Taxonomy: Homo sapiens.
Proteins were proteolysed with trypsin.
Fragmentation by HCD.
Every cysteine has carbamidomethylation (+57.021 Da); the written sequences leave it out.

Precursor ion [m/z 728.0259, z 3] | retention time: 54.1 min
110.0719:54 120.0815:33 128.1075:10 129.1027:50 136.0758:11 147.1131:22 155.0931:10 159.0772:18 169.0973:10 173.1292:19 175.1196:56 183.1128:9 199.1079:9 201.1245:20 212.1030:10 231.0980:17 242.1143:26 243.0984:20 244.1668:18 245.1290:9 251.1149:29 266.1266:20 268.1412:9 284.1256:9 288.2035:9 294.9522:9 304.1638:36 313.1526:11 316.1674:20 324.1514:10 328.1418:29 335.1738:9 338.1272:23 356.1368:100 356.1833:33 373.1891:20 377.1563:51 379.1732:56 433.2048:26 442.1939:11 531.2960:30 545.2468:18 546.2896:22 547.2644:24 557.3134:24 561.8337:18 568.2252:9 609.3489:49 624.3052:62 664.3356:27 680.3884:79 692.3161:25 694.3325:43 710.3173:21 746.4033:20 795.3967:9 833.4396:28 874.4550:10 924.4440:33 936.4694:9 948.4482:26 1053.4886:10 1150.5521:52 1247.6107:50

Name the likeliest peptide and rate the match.
(+42.01)-AHQPAFLQPPEEDAPHSLR [99%]

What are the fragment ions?
110.0719 imm(H), 120.0815 imm(F), 175.1196 y1, 251.1149 b2, 284.1256 int DAP, 288.2035 y2, 316.1674 int PAF, 379.1732 b3, 547.2644 b5, 557.3134 int PAFLQ, 568.2252 int PPEED, 609.3489 y5, 624.3052 y11 2+, 680.3884 y6, 694.3325 b6, 1150.5521 y10, 1247.6107 y11

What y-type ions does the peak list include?
y1, y2, y5, y6, y10 and y11.

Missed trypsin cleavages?
None present.

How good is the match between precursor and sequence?
Referenced to the computed m/z of 728.0274, the error is -2.0 ppm.